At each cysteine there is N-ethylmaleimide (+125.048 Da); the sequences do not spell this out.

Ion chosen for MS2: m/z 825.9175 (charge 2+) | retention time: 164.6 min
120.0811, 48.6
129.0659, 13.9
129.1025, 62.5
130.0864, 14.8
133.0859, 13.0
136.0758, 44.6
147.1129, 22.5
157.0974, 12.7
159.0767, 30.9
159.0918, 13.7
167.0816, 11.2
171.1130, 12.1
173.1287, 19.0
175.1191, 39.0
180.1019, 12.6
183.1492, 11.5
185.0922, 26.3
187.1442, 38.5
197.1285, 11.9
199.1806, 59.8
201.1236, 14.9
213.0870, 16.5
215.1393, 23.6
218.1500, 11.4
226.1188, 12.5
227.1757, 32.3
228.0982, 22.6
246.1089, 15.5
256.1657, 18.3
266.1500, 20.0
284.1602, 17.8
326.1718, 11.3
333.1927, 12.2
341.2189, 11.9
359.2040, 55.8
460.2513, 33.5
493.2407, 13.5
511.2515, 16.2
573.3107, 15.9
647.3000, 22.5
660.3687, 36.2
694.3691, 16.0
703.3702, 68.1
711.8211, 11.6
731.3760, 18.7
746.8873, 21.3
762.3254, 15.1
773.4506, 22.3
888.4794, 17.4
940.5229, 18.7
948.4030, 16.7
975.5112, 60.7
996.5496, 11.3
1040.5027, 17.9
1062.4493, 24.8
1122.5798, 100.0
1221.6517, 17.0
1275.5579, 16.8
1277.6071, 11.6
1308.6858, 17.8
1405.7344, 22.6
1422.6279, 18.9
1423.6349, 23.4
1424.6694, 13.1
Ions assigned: {"y1": 175.12, "y3": 359.20, "y4": 460.25, "y6": 660.37, "y7": 773.45, "y8": 888.48, "y9": 975.51, "y10": 1122.58, "y11": 1221.65, "y12": 1308.69, "y13": 1405.73, "y13++": 703.37, "y14++": 746.89, "b2": 159.08, "b3": 246.11, "y13-H2O++": 694.37, "b3-H2O": 228.10, "b6-H2O": 511.25, "internal-SP-CO": 157.10, "internal-SP-H2O": 167.08, "internal-LS-CO": 173.13, "internal-SP": 185.09, "internal-LT-CO": 187.14, "internal-LT-H2O": 197.13, "internal-LS": 201.12, "internal-LT": 215.14, "internal-PSV-H2O": 266.15, "internal-PSV": 284.16, "imm. F": 120.08}
Top candidate: SASPSVFSDLSLTPSR [high]
Formula: C71H115N19O26; Precursor error: -3.4 ppm; Explained intensity: 56%; Bond coverage: 12 of 15; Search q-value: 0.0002; Protein: Fat-like cadherin-related tumor suppressor homolog (kug, Q9VW71); Location: 747-762; Organism: Drosophila melanogaster; Order not shown by the fragments: S1-A2, S11-L12, P14-S15

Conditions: Sampled organism(s): Drosophila melanogaster. Sample details: strain: S2R+; material: cells; genotype: control knockdown (lacZ dsRNA). The proteins underwent trypsin digestion. Instrument used: Q Exactive Plus. Fragmentation used: HCD.